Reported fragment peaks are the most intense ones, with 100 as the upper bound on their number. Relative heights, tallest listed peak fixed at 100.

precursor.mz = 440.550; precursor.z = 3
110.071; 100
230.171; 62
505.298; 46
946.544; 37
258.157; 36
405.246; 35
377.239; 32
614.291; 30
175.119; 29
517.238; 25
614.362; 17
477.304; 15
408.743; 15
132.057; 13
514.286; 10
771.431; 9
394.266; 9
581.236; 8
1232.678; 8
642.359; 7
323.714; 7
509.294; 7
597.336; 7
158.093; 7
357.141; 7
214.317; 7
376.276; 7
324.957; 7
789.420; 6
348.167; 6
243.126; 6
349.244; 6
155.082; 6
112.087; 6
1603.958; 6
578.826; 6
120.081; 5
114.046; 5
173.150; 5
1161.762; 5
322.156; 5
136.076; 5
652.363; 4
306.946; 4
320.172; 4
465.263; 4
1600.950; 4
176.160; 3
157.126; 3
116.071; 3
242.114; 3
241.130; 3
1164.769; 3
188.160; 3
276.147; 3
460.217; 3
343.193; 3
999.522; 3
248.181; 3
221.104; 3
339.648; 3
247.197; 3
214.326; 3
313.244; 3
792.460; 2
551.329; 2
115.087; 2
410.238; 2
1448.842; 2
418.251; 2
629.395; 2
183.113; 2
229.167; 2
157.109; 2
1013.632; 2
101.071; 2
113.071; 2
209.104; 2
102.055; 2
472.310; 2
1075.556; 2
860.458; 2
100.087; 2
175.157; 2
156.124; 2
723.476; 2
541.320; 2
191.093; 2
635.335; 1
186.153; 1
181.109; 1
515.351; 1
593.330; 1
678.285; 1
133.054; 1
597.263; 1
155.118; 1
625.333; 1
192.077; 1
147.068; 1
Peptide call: [TMT6plex]-FQHPGSDM[Oxidation]R
Reliability: almost certain, 99%
Also possible: -
Modified residues: a TMT 6/10/11-plex tag on the N-terminus and oxidation on M8 | Formula: C53[13C]4H87N16[15N]O17S | Calculated monoisotopic mass: 1318.6291 Da | Intensity explained: 57% | Bonds covered: 6 of 8 | Species: Homo sapiens | Observed mass: 1318.628 Da | Residues the ladder does not order: G5-D7
Explained peaks: 110.071 -> imm H, 230.171 -> intact tag, 505.298 -> b2, 258.157 -> y2-CH4SO, 377.239 -> b1, 614.291 -> y6-CH4SO, 175.119 -> y1, 517.238 -> y5-CH4SO, 614.362 -> a3, 477.304 -> a2, 581.236 -> y5, 642.359 -> b3, 158.093 -> y1-NH3, 357.141 -> internal PGSD, 349.244 -> a1, 112.087 -> imm R-NH3, 120.081 -> imm F, 322.156 -> y2, 242.114 -> internal PGS, 460.217 -> y4-CH4SO, 339.648 -> y6²⁺, 157.109 -> y1-H2O, 101.071 -> imm Q, 678.285 -> y6, 625.333 -> b3-NH3

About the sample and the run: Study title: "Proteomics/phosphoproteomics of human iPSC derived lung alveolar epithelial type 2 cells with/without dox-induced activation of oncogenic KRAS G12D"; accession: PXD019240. Sample organism: Homo sapiens. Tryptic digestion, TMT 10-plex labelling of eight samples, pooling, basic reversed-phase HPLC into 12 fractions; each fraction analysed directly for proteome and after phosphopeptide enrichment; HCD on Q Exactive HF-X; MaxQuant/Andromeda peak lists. Sample conditions: strain: iPSC line with NKX2-1 GFP and SFTPC tdTomato reporters; material: iPSC-derived alveolar epithelial type 2 cells; genotype: doxycycline-inducible KRAS G12D in AAVS1; extract: whole proteome; tmt mix: doxycycline vs vehicle. The proteins were cleaved with trypsin. The instrument was Q Exactive HF-X. The software merged each recognised isotope cluster into one peak at charge 1.